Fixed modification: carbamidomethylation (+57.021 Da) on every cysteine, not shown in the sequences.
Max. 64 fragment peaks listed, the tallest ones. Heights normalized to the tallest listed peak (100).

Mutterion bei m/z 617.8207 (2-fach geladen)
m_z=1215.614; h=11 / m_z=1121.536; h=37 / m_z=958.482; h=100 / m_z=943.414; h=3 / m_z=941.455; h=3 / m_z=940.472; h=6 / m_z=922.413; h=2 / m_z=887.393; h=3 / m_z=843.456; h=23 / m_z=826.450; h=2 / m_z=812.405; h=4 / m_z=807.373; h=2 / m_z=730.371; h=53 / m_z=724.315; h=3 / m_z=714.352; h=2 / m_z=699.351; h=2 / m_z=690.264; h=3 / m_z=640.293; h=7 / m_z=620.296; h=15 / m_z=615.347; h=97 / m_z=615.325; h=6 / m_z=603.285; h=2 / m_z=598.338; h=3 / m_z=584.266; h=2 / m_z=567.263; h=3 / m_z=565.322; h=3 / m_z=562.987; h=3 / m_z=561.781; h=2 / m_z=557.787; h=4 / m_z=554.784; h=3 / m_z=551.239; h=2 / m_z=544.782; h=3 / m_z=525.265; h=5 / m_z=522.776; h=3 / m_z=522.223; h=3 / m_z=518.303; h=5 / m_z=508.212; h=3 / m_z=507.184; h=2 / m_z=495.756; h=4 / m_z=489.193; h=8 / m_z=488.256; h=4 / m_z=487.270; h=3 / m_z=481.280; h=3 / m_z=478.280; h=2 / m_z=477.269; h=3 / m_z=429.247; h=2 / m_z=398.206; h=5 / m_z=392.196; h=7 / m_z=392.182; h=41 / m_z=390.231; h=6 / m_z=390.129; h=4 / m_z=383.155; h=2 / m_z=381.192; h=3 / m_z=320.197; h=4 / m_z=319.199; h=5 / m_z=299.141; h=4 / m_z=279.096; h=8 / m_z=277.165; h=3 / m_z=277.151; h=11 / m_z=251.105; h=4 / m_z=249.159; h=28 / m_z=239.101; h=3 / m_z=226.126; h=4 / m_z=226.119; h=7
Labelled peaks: y9+ (958.48), y6+ (615.35), y7+ (730.37), b3+ (392.18), y10+ (1121.54), a2+ (249.16), y8+ (843.46), b5+ (620.30), b2+ (277.15), internal-YD (279.10), internal-PQ (226.12), y9-H2O+ (940.47), y4+ (390.23), y5+ (518.30), y3+ (319.20), internal-YD-CO (251.11), y9-NH3+ (941.46)
Sequence: LYDLDPQATAK, 0.99
Modified residues: none
Formula: C55H87N13O19
Error: +2.2 ppm
Matched intensity: 73%
Neutral mass: 1233.627 Da
Residues whose order the peaks leave open: T9-K11

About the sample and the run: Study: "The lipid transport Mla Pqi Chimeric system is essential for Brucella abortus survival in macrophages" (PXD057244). Sample origin: Brucella abortus. Recorded for this sample: material: cell lysate; extract: Strep-tag affinity pull-down of MpcA (MagStrep XT beads). The sample was digested using trypsin. Data acquired on timsTOF Pro.